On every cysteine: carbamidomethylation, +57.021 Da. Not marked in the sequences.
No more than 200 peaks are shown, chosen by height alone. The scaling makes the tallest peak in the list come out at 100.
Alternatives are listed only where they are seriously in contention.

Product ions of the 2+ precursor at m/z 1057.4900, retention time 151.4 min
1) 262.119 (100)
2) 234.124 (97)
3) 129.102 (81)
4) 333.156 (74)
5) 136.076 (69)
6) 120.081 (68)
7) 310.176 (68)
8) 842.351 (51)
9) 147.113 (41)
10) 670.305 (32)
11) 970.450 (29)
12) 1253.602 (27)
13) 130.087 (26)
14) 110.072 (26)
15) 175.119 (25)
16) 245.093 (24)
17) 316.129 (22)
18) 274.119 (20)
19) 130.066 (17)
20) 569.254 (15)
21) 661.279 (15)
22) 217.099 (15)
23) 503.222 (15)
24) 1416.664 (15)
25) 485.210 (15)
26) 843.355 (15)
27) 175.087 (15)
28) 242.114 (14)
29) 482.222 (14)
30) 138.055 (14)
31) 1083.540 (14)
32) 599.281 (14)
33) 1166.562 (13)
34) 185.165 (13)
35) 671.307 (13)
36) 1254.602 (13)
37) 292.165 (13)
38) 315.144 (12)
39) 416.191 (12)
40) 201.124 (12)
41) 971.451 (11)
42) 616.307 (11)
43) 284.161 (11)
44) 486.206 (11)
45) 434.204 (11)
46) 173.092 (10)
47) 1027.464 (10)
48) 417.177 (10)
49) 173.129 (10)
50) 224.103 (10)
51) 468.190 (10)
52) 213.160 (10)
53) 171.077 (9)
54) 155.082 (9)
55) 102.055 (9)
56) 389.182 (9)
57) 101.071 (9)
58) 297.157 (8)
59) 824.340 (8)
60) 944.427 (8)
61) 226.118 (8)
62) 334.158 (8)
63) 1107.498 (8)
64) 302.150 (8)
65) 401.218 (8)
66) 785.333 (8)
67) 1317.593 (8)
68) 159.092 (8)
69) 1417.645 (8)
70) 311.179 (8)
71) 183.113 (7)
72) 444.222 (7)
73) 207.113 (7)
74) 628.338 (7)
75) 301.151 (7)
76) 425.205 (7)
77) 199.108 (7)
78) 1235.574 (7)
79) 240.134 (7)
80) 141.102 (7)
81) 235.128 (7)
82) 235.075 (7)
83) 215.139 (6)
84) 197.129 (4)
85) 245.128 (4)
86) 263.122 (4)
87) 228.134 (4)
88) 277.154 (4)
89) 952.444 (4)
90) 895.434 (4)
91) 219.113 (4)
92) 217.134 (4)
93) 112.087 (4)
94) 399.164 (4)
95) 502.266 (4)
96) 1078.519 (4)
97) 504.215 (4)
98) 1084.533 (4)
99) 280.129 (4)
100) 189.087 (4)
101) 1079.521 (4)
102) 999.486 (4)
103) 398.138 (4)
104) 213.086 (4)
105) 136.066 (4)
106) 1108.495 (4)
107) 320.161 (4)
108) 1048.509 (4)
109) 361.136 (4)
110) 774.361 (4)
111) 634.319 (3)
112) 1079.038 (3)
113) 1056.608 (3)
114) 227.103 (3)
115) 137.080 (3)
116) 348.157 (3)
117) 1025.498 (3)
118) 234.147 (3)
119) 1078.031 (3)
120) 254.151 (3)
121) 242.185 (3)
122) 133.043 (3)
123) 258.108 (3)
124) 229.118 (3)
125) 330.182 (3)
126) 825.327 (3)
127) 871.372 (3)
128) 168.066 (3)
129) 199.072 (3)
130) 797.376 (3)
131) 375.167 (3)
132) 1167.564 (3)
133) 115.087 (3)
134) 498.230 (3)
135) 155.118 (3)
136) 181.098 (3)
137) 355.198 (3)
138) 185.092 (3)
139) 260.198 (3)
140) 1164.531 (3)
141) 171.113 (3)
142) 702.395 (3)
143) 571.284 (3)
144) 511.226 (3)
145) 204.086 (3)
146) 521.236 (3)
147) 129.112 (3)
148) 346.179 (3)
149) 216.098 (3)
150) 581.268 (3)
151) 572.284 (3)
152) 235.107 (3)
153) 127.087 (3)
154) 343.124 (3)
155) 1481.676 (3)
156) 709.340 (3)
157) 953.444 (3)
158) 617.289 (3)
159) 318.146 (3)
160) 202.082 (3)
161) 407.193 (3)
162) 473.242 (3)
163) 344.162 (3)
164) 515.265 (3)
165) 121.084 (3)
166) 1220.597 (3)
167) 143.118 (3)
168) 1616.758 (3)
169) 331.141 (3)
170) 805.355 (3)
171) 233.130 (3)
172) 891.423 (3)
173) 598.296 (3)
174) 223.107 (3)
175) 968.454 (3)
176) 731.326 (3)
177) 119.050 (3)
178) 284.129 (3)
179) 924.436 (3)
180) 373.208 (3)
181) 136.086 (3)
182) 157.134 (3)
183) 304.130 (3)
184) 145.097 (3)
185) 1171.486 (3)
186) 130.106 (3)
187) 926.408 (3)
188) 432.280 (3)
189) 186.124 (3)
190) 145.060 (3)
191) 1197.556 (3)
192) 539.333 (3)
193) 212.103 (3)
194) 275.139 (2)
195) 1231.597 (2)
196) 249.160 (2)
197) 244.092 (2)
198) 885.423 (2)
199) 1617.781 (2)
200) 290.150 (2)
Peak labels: y1 +K at 147.113, y2 +Y at 310.176, y3 +D at 425.205, y4 +G at 482.222, y5 +S at 569.254, y6 +T at 670.305, y7 +D at 785.333, y8 +G at 842.351, y9 +K at 970.450, y10 +I at 1083.540, y12 +SM(+15.99) at 1317.593, y16^2 at 891.423, b2 +NF at 262.119, b3 +A at 333.156, b4 +T at 434.204, b5 +S at 521.236, b6 +L at 634.319, b7 +Y at 797.376, y1-18 at 129.102, y1-17 at 130.087, y2-18 at 292.165, y3-18 at 407.193, y8-18 at 824.340, y8-17 at 825.327, y9-18 at 952.444, y11-64 at 1166.562, y12-64 at 1253.602, y13-64 at 1416.664, b2-17 at 245.093, b3-18 at 315.144, b3-17 at 316.129, b4-18 at 416.191, b4-17 at 417.177, b5-18 at 503.222, b5-17 at 504.215, b6-18 at 616.307, b6-17 at 617.289, a2 at 234.124, parent-64^2 at 1025.498, int(SG) at 145.060, int(AT-28) at 145.097, int(AT-18) at 155.082, int(TS-18) at 171.077, int(AT) at 173.092, int(SL-28) at 173.129, int(SL-18) at 183.113, int(KG) at 186.124, int(TS) at 189.087, int(SL) at 201.124, int(FA) at 219.113, int(SM(+15.99)) at 235.075, int(IK) at 242.185, int(LY-28) at 249.160, int(LY) at 277.154, int(KGD) at 301.151, int(FAT-18) at 302.150, int(FAT) at 320.161, int(SM(+15.99)I) at 348.157, int(GDTS) at 361.136, int(ATSL) at 373.208, int(YSM(+15.99)) at 398.138, int(LYSM(+15.99)) at 511.226, imm F at 120.081, imm Y at 136.076, imm F iso1 at 121.084, imm Y iso1 at 137.080, b2 iso1 at 263.122, y2 iso1 at 311.179, b3 iso1 at 334.158, y6 iso1 at 671.307, y8 iso1 at 843.355, y9-18 iso1 at 953.444, y9 iso1 at 971.451, y11-64 iso1 at 1167.564, y12-64 iso1 at 1254.602
Best candidate: NFATSLYSM(+15.99)IKGDTSGDYK 0.99
Modifications: oxidation on M9
Elemental formula: C92H140N22O33S
Monoisotopic mass: 2112.9674 Da
Matched intensity: 65%
Source protein: Annexin A5 (ANXA5, P08758)
Location: 291-309
Residues the ladder does not order: N1-F2, S8-M9

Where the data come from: Sample from Homo sapiens. Experimental condition: material: primary fibroblasts; treatment: interleukin 1-beta; extract: cytoplasmic fraction; method: Q Exactive, data-dependent, label-free. The protease used was trypsin. Acquired with HCD fragmentation.